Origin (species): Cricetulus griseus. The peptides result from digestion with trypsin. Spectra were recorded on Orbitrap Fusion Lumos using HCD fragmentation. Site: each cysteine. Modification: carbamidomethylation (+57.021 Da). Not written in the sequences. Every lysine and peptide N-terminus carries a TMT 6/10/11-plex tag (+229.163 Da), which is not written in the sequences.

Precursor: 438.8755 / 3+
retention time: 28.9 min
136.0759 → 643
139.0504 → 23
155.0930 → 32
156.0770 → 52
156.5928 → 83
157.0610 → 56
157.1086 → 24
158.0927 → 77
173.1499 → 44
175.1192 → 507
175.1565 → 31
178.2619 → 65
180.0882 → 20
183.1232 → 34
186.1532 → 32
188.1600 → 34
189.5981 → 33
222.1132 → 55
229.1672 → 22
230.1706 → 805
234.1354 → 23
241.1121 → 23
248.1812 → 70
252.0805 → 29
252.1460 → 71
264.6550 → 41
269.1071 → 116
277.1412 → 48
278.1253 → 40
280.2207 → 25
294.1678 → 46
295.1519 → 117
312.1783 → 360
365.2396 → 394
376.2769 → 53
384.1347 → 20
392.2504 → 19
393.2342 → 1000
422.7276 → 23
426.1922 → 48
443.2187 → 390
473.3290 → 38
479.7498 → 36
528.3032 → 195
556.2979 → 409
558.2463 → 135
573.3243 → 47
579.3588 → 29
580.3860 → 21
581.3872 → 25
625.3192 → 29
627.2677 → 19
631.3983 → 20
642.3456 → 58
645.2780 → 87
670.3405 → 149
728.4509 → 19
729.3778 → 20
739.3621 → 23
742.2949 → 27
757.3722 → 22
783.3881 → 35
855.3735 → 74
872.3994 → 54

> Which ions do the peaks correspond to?
175.1192 = y1; 312.1783 = y2; 156.5928 = y2^2; 443.2187 = y3; 222.1132 = y3^2; 558.2463 = y4; 645.2780 = y5; 393.2342 = b1; 556.2979 = b2; 670.3405 = b3; 757.3722 = b4; 872.3994 = b5; 157.1086 = y1-H2O; 158.0927 = y1-NH3; 294.1678 = y2-H2O; 295.1519 = y2-NH3; 426.1922 = y3-NH3; 627.2677 = y5-H2O; 742.2949 = y6-NH3; 739.3621 = b4-H2O; 855.3735 = b5-NH3; 365.2396 = a1; 528.3032 = a2; 642.3456 = a3; 729.3778 = a4; 241.1121 = MH-CO internal; 269.1071 = MH internal; 384.1347 = DMH internal; 136.0759 = imm Y; 230.1706 = tag ion

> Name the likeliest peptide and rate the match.
YYNSDMHR 0.99

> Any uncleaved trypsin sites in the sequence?
Zero missed sites.

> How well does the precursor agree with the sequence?
The theoretical m/z is 438.8748, which gives an error of +1.6 ppm.